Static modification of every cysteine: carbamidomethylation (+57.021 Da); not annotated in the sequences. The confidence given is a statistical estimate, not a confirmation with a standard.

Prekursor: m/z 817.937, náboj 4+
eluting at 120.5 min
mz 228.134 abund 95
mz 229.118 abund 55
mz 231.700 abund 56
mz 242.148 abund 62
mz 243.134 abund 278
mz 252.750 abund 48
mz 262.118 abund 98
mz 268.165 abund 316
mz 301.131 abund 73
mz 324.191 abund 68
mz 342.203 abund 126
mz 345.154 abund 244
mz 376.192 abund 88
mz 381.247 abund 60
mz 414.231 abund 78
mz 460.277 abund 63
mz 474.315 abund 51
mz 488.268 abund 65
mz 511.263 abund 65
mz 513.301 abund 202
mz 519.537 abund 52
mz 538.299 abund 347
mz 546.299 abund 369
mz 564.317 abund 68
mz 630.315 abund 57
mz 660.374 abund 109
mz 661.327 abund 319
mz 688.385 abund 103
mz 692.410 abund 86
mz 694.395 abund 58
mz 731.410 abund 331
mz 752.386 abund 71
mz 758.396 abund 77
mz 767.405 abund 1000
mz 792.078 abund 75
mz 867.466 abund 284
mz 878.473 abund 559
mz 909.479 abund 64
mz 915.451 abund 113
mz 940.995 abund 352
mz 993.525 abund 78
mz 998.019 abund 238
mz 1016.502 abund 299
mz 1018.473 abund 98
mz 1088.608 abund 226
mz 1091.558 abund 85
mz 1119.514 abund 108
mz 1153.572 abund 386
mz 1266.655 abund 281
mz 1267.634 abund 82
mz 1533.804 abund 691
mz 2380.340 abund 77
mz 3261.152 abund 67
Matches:
1) ADKVVFAFPLWNFTVPAVLHTYVDYLSR, probability 0.99
Chemical formula: C159H230N36O39; Calculated monoisotopic mass: 3267.7121 Da; Intensity explained: 68%; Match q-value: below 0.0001; Protein: FMN-dependent NADH:quinone oxidoreductase 1 (azoR1, O35022); Species: Bacillus subtilis; Precursor neutral mass: 3267.719 Da; Order taken from the database: A1-V4, T14-V15, P16-V18, V23-D24, Y25-R28
Interpreted peaks: [(538.30, "y4"), (752.39, "y6 +VD"), (915.45, "y7 +Y"), (1016.50, "y8 +T"), (1153.57, "y9 +H"), (1266.66, "y10 +L"), (1533.80, "y13 +PAV"), (767.41, "y13^2+"), (867.47, "y15^2+ +TV"), (941.00, "y16^2+ +F"), (998.02, "y17^2+ +N"), (414.23, "b4"), (513.30, "b5 +V"), (660.37, "b6 +F"), (731.41, "b7 +A"), (878.47, "b8 +F"), (488.27, "b9^2+ +P"), (1088.61, "b10 +L"), (758.40, "y13-H2O^2+"), (993.53, "b18-NH3^2+"), (262.12, "internal NF"), (268.17, "internal VPA"), (301.13, "internal WN"), (381.25, "internal PAVL"), (511.26, "internal PLWN")]

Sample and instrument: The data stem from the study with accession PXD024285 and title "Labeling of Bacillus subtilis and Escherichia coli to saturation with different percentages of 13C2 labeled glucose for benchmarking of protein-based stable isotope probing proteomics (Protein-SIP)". The study covers Escherichia coli and Bacillus subtilis subsp. subtilis 6051-HGW. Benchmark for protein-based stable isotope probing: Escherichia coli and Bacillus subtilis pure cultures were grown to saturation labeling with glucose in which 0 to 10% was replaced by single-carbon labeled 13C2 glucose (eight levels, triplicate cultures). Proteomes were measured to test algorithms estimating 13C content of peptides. Conditions of this sample: strain: ATCC 6051; material: cells; medium: Bacillus minimal medium with glucose; treatment: glucose-2-13C labeling; dose: 0% 13C2 glucose (natural abundance). The digestion used trypsin. The measurements used Q Exactive Plus as the mass spectrometer and HCD for fragmentation.